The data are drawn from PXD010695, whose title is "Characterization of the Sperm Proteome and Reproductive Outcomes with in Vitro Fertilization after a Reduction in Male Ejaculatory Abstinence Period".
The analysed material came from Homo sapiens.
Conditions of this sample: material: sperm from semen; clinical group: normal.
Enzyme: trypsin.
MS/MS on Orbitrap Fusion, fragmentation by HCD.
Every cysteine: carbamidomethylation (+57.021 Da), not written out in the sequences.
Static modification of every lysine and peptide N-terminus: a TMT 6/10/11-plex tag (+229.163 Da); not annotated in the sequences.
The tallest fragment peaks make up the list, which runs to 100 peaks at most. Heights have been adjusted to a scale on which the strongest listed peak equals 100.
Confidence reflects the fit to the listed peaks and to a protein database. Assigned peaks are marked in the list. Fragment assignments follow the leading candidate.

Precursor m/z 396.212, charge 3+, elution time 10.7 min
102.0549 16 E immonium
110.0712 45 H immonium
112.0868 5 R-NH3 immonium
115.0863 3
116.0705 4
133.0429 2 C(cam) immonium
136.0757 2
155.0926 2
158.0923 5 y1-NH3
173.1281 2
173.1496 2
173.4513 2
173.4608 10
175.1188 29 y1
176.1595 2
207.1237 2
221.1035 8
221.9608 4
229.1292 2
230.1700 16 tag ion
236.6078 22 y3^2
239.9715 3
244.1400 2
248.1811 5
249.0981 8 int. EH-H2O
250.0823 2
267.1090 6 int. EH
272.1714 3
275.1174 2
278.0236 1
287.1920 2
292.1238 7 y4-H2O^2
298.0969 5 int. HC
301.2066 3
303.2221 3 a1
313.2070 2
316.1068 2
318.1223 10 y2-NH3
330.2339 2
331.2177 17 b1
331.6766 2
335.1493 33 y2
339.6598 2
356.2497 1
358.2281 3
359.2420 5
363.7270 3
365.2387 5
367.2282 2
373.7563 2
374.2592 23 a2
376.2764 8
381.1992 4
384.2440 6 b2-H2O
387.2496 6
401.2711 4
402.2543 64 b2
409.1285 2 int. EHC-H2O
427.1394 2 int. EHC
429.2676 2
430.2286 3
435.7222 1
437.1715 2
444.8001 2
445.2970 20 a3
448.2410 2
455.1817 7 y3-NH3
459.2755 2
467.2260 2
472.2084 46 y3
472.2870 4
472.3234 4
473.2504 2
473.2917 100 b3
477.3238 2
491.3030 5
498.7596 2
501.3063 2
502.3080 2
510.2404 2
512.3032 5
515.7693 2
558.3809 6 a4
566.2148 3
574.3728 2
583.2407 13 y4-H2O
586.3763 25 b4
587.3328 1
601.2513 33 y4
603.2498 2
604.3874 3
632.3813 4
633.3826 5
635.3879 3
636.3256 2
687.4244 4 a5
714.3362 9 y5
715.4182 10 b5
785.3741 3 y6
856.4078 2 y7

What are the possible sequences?
TAALEHCR (very high)

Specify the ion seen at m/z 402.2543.
The signal at m/z 402.2543 is annotated b2: the first 2 residues (TA), charge 1+.

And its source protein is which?
Sperm acrosome-associated protein 9 (SPACA9, Q96E40), residues 26 to 33.

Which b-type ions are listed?
b1, b2, b3, b4 and b5.

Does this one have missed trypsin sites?
No, none.